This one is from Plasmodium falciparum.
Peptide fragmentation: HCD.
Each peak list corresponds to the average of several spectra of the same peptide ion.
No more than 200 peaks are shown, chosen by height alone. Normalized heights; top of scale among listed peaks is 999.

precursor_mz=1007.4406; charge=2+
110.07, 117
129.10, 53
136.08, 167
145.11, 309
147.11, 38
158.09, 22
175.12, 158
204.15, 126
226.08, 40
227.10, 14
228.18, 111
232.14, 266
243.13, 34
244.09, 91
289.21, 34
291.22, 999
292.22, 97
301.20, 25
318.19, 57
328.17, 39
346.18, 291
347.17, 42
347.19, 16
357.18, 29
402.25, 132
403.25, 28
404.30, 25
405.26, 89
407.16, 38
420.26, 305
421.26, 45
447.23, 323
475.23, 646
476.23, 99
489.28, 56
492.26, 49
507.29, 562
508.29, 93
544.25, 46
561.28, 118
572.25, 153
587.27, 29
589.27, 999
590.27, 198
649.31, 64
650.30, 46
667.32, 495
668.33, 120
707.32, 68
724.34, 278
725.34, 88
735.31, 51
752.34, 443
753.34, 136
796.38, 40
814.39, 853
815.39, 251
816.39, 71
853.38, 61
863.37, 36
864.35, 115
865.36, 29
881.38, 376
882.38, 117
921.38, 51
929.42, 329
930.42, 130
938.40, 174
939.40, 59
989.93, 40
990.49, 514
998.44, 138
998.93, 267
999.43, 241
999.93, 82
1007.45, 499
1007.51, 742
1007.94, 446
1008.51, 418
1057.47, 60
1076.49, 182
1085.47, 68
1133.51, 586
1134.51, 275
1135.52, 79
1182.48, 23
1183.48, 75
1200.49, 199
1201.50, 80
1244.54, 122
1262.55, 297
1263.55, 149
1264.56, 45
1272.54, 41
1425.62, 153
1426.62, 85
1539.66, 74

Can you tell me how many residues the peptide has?
14 residues.

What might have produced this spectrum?
(+144.10)-SNENYEGFDFC(+57.02)SEK(+144.10)
Assignment confidence: 99%

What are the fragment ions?
136.08 → imm. Y
145.11 → tag ion
204.15 → a1
226.08 → internal-NE-H2O
232.14 → b1
244.09 → internal-NE
291.22 → y1
292.22 → y1 iso1
318.19 → a2
328.17 → b2-H2O
346.18 → b2
347.19 → b2 iso1
402.25 → y2-H2O
403.25 → y2-H2O iso1
407.16 → internal-ENY
420.26 → y2
421.26 → y2 iso1
447.23 → a3
475.23 → b3
476.23 → b3 iso1
489.28 → y3-H2O
507.29 → y3
508.29 → y3 iso1
561.28 → a4
572.25 → b4-NH3
589.27 → b4
590.27 → b4 iso1
649.31 → y4-H2O
650.30 → y4-NH3
667.32 → y4
668.33 → y4 iso1
724.34 → a5
725.34 → a5 iso1
735.31 → b5-NH3
752.34 → b5
753.34 → b5 iso1
796.38 → y5-H2O
814.39 → y5
815.39 → y5 iso1
816.39 → y5 iso2
853.38 → a6
863.37 → b6-H2O
864.35 → b6-NH3
865.36 → b6-NH3 iso1
881.38 → b6
882.38 → b6 iso1
921.38 → b7-NH3
929.42 → y6
930.42 → y6 iso1
938.40 → b7
939.40 → b7 iso1
998.44 → parent-H2O²⁺
998.93 → parent-NH3²⁺
999.43 → parent-NH3²⁺ iso1
999.93 → parent-NH3²⁺ iso2
1007.45 → parent²⁺
1007.94 → parent²⁺ iso1
1057.47 → a8
1076.49 → y7
1085.47 → b8
1133.51 → y8
1134.51 → y8 iso1
1135.52 → y8 iso2
1182.48 → b9-H2O
1183.48 → b9-NH3
1200.49 → b9
1201.50 → b9 iso1
1244.54 → y9-H2O
1262.55 → y9
1263.55 → y9 iso1
1264.56 → y9 iso2
1425.62 → y10
1426.62 → y10 iso1
1539.66 → y11

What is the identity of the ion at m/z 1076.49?
The signal at m/z 1076.49 corresponds to y7, namely the last 7 residues (FDFCSEK), charge 1+.